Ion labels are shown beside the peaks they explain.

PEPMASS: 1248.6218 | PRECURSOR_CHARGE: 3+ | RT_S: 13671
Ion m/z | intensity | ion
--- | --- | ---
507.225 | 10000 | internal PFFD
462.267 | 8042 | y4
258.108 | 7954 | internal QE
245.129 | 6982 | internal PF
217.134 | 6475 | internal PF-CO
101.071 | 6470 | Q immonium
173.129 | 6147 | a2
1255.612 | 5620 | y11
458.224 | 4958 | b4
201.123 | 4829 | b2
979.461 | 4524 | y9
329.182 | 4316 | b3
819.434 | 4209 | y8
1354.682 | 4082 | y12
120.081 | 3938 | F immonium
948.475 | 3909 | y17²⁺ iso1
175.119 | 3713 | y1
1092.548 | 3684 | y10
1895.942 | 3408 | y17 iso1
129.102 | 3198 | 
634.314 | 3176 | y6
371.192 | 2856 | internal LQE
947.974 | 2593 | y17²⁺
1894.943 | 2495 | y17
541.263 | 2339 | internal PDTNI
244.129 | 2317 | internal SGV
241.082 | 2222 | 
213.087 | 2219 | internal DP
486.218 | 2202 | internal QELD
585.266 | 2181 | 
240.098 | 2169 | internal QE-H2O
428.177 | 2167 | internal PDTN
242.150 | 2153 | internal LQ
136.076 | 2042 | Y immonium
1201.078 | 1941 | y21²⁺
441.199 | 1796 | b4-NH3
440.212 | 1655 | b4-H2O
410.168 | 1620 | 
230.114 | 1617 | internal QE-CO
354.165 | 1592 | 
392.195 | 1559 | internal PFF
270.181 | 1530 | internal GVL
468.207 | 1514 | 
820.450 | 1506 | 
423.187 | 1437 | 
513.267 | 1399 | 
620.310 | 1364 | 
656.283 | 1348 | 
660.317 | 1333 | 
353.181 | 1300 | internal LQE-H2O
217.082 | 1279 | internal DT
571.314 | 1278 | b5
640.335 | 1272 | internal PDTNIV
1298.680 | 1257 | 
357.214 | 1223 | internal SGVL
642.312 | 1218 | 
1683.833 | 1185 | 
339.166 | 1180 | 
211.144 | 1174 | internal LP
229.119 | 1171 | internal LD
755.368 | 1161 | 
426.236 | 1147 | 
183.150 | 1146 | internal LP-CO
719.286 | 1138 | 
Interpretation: SLQELDTSSGVLLPFFDPDTNIVYLC[Carbamidomethyl]GKGDSSIR [90%]
Chemical formula: C165H259N41O56S | Monoisotopic mass: 3742.8400 Da | Bond coverage: 14 of 33 | Organism: Homo sapiens | Precursor neutral mass: 3742.844 Da | Residues the ladder does not order: S1-L2, D6-L13, P14-D17, P18-I22, G27-K28, G29-D30, S31-I33

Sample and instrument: Sample origin: Homo sapiens. The sample: material: peripheral blood mononuclear cells; treatment: untreated control; extract: nuclear proteins; method: Q Exactive LC-MS/MS. Fragmentation used: HCD.